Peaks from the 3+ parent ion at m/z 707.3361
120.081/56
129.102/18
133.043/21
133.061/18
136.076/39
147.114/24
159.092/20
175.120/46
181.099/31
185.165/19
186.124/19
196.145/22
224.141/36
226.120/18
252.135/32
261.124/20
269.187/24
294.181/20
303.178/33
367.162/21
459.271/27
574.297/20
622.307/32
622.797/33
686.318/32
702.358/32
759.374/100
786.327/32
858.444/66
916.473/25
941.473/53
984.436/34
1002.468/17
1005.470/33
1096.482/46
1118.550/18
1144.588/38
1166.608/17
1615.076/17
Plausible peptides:
#1 QPLSSMC[+57.0215]PTIM[+15.9949]VGQDGQVR - almost certain, 98%
Elemental formula: C86H146N26O30S3 | Calculated mass: 2118.9860 Da | Precursor mass error: +0.2 ppm | Matched intensity: 37% | Residues whose order the peaks leave open: Q1-P2, L3-T9, G16-V18
Fragment matches: {"759.37": "y7+", "858.44": "y8+", "175.12": "y1+", "984.44": "b9-H2O+", "1005.47": "y9+", "702.36": "y6+", "786.33": "b7-H2O+", "459.27": "y4+", "133.04": "immonium C(cam)", "574.30": "y5+", "1118.55": "y10+", "226.12": "b2+"}

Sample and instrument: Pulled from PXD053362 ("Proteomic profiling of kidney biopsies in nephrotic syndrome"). Derived from Homo sapiens. Kidney biopsies from children and adults with idiopathic nephrotic syndrome, classified as minimal change disease or focal segmental glomerulosclerosis across three age groups, were laser-microdissected into glomeruli and tubulointerstitium and analysed by label-free proteomics. The aim was to find proteomic patterns related to histological pattern and age. enzyme=trypsin. Instrument: Orbitrap Exploris 480, HCD.